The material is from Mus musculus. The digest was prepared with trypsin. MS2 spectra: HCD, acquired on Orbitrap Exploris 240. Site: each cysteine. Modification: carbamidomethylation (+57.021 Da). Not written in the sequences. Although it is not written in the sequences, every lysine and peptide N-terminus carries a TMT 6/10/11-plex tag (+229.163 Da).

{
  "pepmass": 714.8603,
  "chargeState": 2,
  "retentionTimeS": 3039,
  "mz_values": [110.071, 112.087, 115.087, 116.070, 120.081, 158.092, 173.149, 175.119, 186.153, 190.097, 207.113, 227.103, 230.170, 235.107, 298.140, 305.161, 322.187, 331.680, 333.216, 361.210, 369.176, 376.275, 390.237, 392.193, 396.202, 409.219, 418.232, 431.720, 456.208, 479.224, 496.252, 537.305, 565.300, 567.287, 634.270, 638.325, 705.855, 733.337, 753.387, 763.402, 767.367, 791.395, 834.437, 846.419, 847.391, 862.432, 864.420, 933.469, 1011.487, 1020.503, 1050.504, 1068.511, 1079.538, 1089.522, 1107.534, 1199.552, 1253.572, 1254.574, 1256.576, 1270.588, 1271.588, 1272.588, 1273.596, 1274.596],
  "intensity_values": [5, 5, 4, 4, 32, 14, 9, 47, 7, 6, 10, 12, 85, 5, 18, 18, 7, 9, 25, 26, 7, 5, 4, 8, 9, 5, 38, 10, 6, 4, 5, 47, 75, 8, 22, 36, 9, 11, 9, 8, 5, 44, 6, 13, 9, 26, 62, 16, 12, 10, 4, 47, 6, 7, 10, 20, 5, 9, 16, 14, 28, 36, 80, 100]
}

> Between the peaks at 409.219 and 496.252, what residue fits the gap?
The gap amounts to 87.033; the matching residue is serine (S) at residue mass 87.032.

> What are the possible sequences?
* MGFPEAASSFR - very high

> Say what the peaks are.
imm. R-NH3 112.09
imm. F 120.08
y1-NH3+ 158.09
y1+ 175.12
int. SF-CO 207.11
int. PE 227.10
cleaved tag 230.17
int. SF 235.11
int. PEA 298.14
y2-NH3+ 305.16
y2+ 322.19
a1+ 333.22
b1+ 361.21
int. PEAA 369.18
a2+ 390.24
y3-NH3+ 392.19
y3+ 409.22
b2+ 418.23
int. PEAAS 456.21
y4-NH3+ 479.22
y4+ 496.25
a3+ 537.31
b3+ 565.30
y5+ 567.29
y6+ 638.33
prec-H2O++ 705.86
a5+ 763.40
y7+ 767.37
b5+ 791.40
a6+ 834.44
y8-NH3+ 847.39
b6+ 862.43
y8+ 864.42
b7+ 933.47
y9+ 1011.49
b8+ 1020.50
y10-H2O+ 1050.50
y10+ 1068.51
a9+ 1079.54
b9-H2O+ 1089.52
b9+ 1107.53

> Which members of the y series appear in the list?
y1, y2, y3, y4, y5, y6, y7, y8, y9 and y10.

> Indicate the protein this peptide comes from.
Sterol carrier protein 2 (Scp2, P32020), residues 405 to 415.